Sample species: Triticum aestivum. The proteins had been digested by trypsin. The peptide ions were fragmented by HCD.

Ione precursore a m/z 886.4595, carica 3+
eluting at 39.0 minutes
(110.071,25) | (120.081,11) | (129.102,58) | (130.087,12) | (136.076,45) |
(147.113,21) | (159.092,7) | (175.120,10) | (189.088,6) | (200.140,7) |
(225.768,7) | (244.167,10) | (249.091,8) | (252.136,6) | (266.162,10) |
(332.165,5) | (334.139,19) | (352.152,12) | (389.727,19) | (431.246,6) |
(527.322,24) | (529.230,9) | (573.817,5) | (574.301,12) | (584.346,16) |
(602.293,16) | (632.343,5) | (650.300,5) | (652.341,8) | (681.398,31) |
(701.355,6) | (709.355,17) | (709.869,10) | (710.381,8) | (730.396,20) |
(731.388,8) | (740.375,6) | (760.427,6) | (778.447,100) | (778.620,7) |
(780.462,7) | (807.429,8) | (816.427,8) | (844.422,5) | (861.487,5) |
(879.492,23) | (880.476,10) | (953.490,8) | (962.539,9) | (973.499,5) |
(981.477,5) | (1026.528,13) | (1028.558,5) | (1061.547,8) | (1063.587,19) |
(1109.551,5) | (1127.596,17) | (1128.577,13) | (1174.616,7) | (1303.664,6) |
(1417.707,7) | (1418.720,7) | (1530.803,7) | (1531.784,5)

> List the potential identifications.
STYIHKPAYLENITM[Oxidation]TPPGPPSVK
Est. probability: 99%

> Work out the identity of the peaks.
imm. H 110.071 | y1-H2O 129.102 | y1-NH3 130.087 | imm. Y 136.076 | y1 147.113 | b2 189.088 | TM[Oxidation] internal 249.091 | PPG internal 252.136 | HK internal 266.162 | b3-H2O 334.139 | b3 352.152 | y8^2+ 389.727 | y9-H2O^2+ 431.246 | y5 527.322 | a5 574.301 | y6 584.346 | b5 602.293 | b11^2+ 652.341 | y7 681.398 | b12^2+ 709.355 | b6 730.396 | y8-H2O 760.427 | y8 778.447 | b14-H2O^2+ 807.429 | b14^2+ 816.427 | y9-H2O 861.487 | y9 879.492 | b8-H2O 880.476 | y10-CH4SO 962.539 | y10 1026.528 | y19^2+ 1028.558 | b9 1061.547 | y11-CH4SO 1063.587 | y11-H2O 1109.551 | y11 1127.596 | b10 1174.616 | b11 1303.664 | b12 1417.707 | b12 iso1 1418.720 | b13 1530.803

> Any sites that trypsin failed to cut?
No.

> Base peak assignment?
mz=778.447; ion=y8; description=the last 8 residues (PPGPPSVK), charge 1+

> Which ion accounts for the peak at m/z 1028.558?
m/z 1028.558 = y19^2+; the last 19 residues (KPAYLENITMTPPGPPSVK), charge 2+.